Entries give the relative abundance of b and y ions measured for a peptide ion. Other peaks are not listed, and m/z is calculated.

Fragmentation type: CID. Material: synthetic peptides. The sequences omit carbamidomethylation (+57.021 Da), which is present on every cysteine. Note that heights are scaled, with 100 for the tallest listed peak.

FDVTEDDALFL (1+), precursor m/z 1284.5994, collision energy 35
	592.261 | 2 b5
	693.345 | 4 y6
	707.288 | 3 b6
	822.315 | 6 b7
	893.352 | 16 b8
	923.436 | 7 y8
	1006.436 | 92 b9
	1022.504 | 3 y9
	1153.505 | 100 b10

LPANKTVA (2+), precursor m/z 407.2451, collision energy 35
	189.123 | 1 y2
	211.144 | 6 b2
	282.181 | 2 b3
	350.703 | 100 y7²⁺
	362.721 | 18 b7²⁺
	396.224 | 1 b4
	524.319 | 3 b5
	532.309 | 3 y5
	603.346 | 19 y6
	625.367 | 2 b6
	700.399 | 11 y7
	724.435 | 4 b7

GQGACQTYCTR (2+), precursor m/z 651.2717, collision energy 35
	186.087 | 3 b2
	243.109 | 7 b3
	276.167 | 16 y2
	314.146 | 13 b4
	436.197 | 75 y3
	474.177 | 9 b5
	494.702 | 28 y7²⁺
	530.221 | 3 y8²⁺
	558.732 | 49 y9²⁺
	599.261 | 73 y4
	602.235 | 12 b6
	622.761 | 7 y10²⁺
	700.308 | 84 y5
	703.283 | 12 b7
	828.367 | 61 y6
	866.346 | 16 b8
	988.398 | 100 y7
	1026.377 | 7 b9
	1059.435 | 21 y8
	1116.456 | 96 y9
	1127.424 | 7 b10

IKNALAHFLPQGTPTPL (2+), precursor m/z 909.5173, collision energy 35
	427.255 | 9 y4
	504.803 | 2 b9²⁺
	528.303 | 3 y5
	540.350 | 2 b5
	585.324 | 4 y6
	611.388 | 6 b6
	696.388 | 10 y13²⁺
	713.383 | 3 y7
	744.920 | 6 b14²⁺
	748.446 | 11 b7
	788.928 | 1 y15²⁺
	795.444 | 59 b15²⁺
	810.436 | 99 y8
	843.970 | 21 b16²⁺
	852.975 | 30 y16²⁺
	895.515 | 10 b8
	923.520 | 7 y9
	1008.599 | 100 b9
	1070.588 | 3 y10
	1105.652 | 3 b10
	1207.647 | 11 y11
	1233.710 | 13 b11
	1278.684 | 9 y12
	1290.732 | 1 b12
	1391.768 | 26 y13
	1576.848 | 2 y15
	1589.880 | 5 b15

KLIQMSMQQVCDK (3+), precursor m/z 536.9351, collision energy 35
	242.186 | 6 b2
	261.123 | 3 y4²⁺
	262.140 | 11 y2
	325.152 | 9 y5²⁺
	351.204 | 14 b6²⁺
	355.270 | 29 b3
	389.182 | 28 y6²⁺
	416.725 | 15 b7²⁺
	422.170 | 74 y3
	454.702 | 26 y7²⁺
	480.754 | 72 b8²⁺
	483.329 | 37 b4
	498.218 | 31 y8²⁺
	521.239 | 89 y4
	544.783 | 11 b9²⁺
	563.738 | 38 y9²⁺
	594.317 | 58 b10²⁺
	614.369 | 34 b5
	627.767 | 31 y10²⁺
	649.297 | 100 y5
	674.333 | 14 b11²⁺
	684.309 | 20 y11²⁺
	701.401 | 43 b6
	731.846 | 28 b12²⁺
	740.852 | 5 y12²⁺
	777.356 | 58 y6
	832.442 | 43 b7
	908.396 | 9 y7
	960.501 | 14 b8
	995.428 | 8 y8
	1088.559 | 3 b9

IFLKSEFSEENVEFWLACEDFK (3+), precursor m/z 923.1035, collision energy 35
	294.181 | 5 y2
	374.244 | 2 b3
	409.208 | 8 y3
	476.761 | 1 b8²⁺
	502.339 | 2 b4
	534.745 | 2 y8²⁺
	538.251 | 11 y4
	541.282 | 2 b9²⁺
	589.371 | 1 b5
	605.803 | 3 b10²⁺
	608.279 | 7 y9²⁺
	662.825 | 14 b11²⁺
	672.800 | 3 y10²⁺
	698.281 | 69 y5
	712.359 | 29 b12²⁺
	718.413 | 5 b6
	722.334 | 3 y11²⁺
	769.319 | 100 y6
	776.880 | 14 b13²⁺
	779.356 | 5 y12²⁺
	843.877 | 3 y13²⁺
	850.414 | 30 b14²⁺
	865.482 | 11 b7
	882.403 | 55 y7
	908.398 | 7 y14²⁺
	943.454 | 29 b15²⁺
	951.914 | 4 y15²⁺
	952.514 | 5 b8
	999.996 | 77 b16²⁺
	1025.449 | 3 y16²⁺
	1035.515 | 54 b17²⁺
	1068.482 | 42 y8
	1081.556 | 4 b9
	1115.530 | 23 b18²⁺
	1133.486 | 3 y18²⁺
	1180.051 | 26 b19²⁺
	1197.533 | 3 y19²⁺
	1210.599 | 5 b10
	1215.550 | 32 y9
	1237.565 | 32 b20²⁺
	1254.075 | 3 y20²⁺
	1311.099 | 46 b21²⁺
	1324.642 | 5 b11
	1327.610 | 4 y21²⁺
	1344.593 | 29 y10
	1423.710 | 8 b12
	1443.661 | 3 y11
	1552.753 | 5 b13
	1699.821 | 4 b14